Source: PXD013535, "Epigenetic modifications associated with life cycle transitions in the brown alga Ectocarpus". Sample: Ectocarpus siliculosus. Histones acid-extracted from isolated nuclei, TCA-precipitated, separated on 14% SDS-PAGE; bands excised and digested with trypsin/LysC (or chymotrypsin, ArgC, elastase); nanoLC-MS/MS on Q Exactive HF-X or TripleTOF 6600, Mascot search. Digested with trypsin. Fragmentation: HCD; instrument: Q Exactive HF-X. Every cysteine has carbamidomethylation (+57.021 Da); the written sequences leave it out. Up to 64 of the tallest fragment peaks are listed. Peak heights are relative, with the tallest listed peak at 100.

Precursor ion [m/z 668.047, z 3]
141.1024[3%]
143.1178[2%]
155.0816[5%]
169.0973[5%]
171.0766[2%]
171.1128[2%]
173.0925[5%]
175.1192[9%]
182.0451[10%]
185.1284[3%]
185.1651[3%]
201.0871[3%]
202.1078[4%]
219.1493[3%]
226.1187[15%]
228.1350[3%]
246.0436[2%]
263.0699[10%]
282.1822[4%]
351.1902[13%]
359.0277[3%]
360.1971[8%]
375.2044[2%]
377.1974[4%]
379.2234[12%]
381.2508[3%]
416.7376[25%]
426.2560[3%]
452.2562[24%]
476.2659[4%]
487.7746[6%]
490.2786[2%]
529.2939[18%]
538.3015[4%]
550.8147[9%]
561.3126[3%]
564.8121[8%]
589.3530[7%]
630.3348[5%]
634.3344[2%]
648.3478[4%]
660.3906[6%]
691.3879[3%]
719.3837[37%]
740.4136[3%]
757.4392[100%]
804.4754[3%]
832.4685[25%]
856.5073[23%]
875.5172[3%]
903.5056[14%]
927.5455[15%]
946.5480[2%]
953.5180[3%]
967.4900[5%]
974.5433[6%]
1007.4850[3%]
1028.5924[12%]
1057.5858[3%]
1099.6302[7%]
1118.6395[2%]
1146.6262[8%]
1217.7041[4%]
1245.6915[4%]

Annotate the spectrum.
* 175.1192 = y1
* 377.1974 = y3
* 476.2659 = y4
* 589.3530 = y5
* 660.3906 = y6
* 757.4392 = y7
* 379.2234 = y7^2
* 856.5073 = y8
* 927.5455 = y9
* 1028.5924 = y10
* 1099.6302 = y11
* 490.2786 = b4
* 561.3126 = b5
* 648.3478 = b6
* 719.3837 = b7
* 360.1971 = b7^2
* 832.4685 = b8
* 416.7376 = b8^2
* 903.5056 = b9
* 452.2562 = b9^2
* 974.5433 = b10
* 487.7746 = b10^2
* 538.3015 = b11^2
* 1146.6262 = b12
* 1245.6915 = b13
* 740.4136 = y7-NH3
* 630.3348 = b6-H2O
* 351.1902 = b7-H2O^2
* 1057.5858 = b11-H2O
* 529.2939 = b11-H2O^2
* 564.8121 = b12-H2O^2
* 804.4754 = b17-H2O^2
* 691.3879 = a7
* 946.5480 = a10
* 1118.6395 = a12
* 1217.7041 = a13
* 141.1024 = internal-PA-CO
* 143.1178 = internal-AV-CO
* 155.0816 = internal-AT-H2O
* 169.0973 = internal-PA
* 171.1128 = internal-AV
* 173.0925 = internal-AT
* 185.1284 = internal-AL
* 282.1822 = internal-PAL
* 381.2508 = internal-VPAL

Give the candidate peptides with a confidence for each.
RYAVASALAATAVPALVMAR
Estimated confidence: 0.99

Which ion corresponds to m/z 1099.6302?
Ion y11 is the peak at m/z 1099.6302: the last 11 residues (ATAVPALVMAR), charge 1+.

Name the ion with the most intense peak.
The peak at m/z 757.4392 is the ion y7, which here means the last 7 residues (PALVMAR), charge 1+.

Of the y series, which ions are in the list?
y1, y3, y4, y5, y6, y7, y8, y9, y10 and y11.

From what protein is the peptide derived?
Large ribosomal subunit protein uL4 C-terminal domain-containing protein (Esi_0454_0002, D7G1N6), residues 119 to 138.